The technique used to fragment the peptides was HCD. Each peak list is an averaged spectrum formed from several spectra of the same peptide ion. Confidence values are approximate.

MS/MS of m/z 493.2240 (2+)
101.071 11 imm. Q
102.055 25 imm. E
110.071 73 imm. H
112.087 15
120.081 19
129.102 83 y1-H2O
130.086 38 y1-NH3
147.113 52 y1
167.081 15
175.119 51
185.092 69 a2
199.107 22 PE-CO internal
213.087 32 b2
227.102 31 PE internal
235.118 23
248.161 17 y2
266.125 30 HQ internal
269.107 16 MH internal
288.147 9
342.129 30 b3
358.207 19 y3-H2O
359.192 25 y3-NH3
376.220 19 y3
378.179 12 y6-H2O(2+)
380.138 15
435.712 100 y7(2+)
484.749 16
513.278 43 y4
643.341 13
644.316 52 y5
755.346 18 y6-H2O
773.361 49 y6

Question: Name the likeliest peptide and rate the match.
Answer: DPEMHQTK (almost certain, 99%)

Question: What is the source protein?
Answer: Transposase InsH for insertion sequence element IS5A (insH1, P0CE49), residues 161 to 168; number of other genes with the same peptide: 18.

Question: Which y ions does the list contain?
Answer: y1, y2, y3, y4, y5, y6 and y7.